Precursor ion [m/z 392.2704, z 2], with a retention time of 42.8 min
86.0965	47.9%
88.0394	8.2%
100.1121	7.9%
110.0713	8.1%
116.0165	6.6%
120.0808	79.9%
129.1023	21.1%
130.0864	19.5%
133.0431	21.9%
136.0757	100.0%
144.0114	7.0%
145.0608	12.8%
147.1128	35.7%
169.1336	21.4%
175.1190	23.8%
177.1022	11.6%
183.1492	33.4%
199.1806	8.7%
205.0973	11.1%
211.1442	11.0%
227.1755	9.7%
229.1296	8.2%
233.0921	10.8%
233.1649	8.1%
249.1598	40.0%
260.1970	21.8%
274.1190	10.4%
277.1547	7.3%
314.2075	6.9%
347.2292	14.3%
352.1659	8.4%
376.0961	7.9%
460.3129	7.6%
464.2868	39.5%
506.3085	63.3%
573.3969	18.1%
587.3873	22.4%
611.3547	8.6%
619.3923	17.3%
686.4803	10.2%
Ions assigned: 86.0965 = immonium L/I | 147.1128 = y1 | 183.1492 = a2 | 260.1970 = y2 | 129.1023 = y1-H2O | 130.0864 = y1-NH3 | 573.3969 = y5 | 211.1442 = b2 | 686.4803 = y6 | 460.3129 = y4 | 314.2075 = internal LLS
First choice: PLLSLLK
Probability: 20%
Next best: PLLISLK [15%]; PILISLK [15%]; PIIISLK [15%]; something unlisted [35%]
Measured neutral mass: 782.526 Da

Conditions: Organism: Homo sapiens. The protease here was trypsin. Instrument = Orbitrap Fusion Lumos; fragmentation = HCD.